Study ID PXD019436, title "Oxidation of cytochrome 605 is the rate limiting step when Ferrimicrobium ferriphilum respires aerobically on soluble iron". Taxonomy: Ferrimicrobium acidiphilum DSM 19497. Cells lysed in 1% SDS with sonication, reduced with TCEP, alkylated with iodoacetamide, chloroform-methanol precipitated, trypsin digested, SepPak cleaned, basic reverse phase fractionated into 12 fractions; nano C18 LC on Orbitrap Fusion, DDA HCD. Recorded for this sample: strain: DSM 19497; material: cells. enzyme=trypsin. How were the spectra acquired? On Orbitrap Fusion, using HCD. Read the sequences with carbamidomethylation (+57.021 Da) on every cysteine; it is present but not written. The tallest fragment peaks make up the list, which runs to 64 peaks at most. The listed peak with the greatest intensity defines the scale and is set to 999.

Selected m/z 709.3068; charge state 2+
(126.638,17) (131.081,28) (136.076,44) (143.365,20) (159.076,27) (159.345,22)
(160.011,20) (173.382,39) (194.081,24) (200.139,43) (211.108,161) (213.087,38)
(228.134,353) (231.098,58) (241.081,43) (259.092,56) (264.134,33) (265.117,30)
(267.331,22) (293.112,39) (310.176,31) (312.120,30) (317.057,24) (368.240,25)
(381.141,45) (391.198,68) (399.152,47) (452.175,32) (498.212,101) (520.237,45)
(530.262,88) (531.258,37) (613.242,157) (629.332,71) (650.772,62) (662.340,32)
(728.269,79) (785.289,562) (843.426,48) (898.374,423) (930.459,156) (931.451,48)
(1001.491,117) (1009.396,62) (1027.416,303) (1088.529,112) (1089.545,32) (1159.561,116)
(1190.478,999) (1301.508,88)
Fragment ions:
498.212	y3+ +CYR
613.242	y4+ +D
728.269	y5+ +D
785.289	y6+ +G
898.374	y7+ +L
1027.416	y8+ +E
1190.478	y9+ +Y
228.134	b2+ +VQ
391.198	b3+ +Y
520.237	b4+ +E
1301.508	y10-NH3+
650.772	y10-H2O++
211.108	b2-NH3+
200.139	a2+
265.117	internal-YE-CO
293.112	internal-YE
136.076	imm. Y
Best match: VQYELGDDCYR
Reliability: 99%
Modifications: only the fixed ones
Molecular formula: C60H88N16O22S
Share of listed intensity explained: 69%
Bonds covered: 7 of 10
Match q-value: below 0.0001
Protein match: Methyltransferase domain-containing protein (FEAC_09400, A0A0D8FVC2)
Protein's organism: Ferrimicrobium acidiphilum
Precursor neutral mass: 1416.599 Da